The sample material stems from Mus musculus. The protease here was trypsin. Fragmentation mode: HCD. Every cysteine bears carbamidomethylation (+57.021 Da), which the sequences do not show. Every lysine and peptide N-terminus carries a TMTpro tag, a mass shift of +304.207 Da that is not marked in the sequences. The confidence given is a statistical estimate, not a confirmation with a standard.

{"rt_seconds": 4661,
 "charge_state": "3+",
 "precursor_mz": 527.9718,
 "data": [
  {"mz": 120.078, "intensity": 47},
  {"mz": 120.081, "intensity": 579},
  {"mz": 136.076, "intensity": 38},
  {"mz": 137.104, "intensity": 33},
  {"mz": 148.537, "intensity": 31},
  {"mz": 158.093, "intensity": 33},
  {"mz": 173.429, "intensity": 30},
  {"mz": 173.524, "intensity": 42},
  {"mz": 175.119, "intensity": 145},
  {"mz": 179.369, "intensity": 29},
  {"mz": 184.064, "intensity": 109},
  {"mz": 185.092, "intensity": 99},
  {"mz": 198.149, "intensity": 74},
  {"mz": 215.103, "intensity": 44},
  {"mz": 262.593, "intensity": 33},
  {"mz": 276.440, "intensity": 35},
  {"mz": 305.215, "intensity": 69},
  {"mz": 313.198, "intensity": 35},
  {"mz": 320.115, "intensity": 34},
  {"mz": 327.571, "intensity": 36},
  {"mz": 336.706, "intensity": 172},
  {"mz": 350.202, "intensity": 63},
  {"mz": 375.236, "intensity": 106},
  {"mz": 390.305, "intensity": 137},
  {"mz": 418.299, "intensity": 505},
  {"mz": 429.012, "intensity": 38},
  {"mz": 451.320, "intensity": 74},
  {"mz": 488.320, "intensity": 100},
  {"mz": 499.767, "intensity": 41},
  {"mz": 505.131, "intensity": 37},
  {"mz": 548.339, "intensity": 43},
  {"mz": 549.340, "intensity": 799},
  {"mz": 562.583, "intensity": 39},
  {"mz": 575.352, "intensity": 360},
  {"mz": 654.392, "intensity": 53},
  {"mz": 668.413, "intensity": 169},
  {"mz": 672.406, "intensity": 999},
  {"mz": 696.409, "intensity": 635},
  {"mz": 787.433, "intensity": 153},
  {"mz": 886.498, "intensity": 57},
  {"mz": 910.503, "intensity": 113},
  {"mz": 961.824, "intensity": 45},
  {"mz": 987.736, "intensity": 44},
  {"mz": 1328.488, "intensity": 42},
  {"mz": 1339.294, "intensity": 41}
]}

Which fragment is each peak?
175.119 [y1 +R] | 375.236 [y3 +TV] | 488.320 [y4 +L] | 575.352 [y5 +S] | 672.406 [y6 +P] | 336.706 [y6^2+] | 787.433 [y7 +D] | 886.498 [y8 +V] | 418.299 [b1 +I] | 549.340 [b2 +M] | 696.409 [b3 +F] | 910.503 [b5 +VD] | 158.093 [y1-17] | 654.392 [y6-18] | 390.305 [a1] | 668.413 [a3] | 185.092 [int. PS] | 215.103 [int. VD] | 120.081 [immonium F] | 305.215 [whole tag]

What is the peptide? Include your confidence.
IMFVDPSLTVR - near certain

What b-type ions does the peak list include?
b1, b2, b3 and b5.

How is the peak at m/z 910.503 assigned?
What appears at m/z 910.503 is b5, namely the first 5 residues (IMFVD), charge 1+.

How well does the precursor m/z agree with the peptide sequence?
+0.9 ppm, based on a calculated m/z of 527.9713.

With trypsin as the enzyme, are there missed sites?
There are none.